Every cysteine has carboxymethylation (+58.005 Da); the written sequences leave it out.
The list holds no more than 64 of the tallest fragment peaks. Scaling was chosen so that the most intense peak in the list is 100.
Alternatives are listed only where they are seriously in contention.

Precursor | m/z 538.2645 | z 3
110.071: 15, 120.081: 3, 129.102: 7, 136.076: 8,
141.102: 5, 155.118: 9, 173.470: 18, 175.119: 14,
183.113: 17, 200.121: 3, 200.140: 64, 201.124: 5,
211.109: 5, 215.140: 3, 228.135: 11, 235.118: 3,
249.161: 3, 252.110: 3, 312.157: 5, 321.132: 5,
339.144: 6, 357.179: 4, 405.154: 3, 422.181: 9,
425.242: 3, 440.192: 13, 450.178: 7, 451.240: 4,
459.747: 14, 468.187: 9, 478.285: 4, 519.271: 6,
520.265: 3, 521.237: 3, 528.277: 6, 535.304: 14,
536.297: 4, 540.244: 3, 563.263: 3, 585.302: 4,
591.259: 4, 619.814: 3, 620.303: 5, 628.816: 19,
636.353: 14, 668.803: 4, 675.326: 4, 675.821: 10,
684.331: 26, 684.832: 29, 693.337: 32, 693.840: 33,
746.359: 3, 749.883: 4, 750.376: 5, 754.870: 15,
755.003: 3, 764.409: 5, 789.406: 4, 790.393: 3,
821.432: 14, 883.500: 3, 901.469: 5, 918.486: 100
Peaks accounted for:
175.119: y1
478.285: y4
535.304: y5
636.353: y6
764.409: y7
821.432: y8
918.486: y9
459.747: y9++
528.277: y10++
585.302: y11++
628.816: y12++
693.337: y13++
749.883: y14++
228.135: b2
357.179: b3
901.469: y9-NH3
519.271: y10-H2O++
619.814: y12-H2O++
620.303: y12-NH3++
684.331: y13-H2O++
211.109: b2-NH3
540.244: b5-H2O
200.140: a2
252.110: NH internal
321.132: SNH-H2O internal
339.144: SNH internal
468.187: ESNH internal
110.071: immonium H
120.081: immonium F
684.832: y13-H2O++ isotope
693.840: y13++ isotope
Proposed peptide: NLESNHPGQTGGFVR (prob. 99%)
Mods: none
Mass error: -2.3 ppm
Matched intensity: 71%
Backbone bonds with an ion: 12 of 14
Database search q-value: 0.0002
Taxon: Homo sapiens
Neutral mass: 1611.772 Da

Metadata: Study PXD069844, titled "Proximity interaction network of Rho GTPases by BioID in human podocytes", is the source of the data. Origin (species): Homo sapiens. Conditions of this sample: material: immortalized podocytes, streptavidin pulldown; treatment: BioID bait Rac1; genotype: wild type. Digestion: trypsin. The mass spectrometer used for acquisition was Orbitrap Fusion.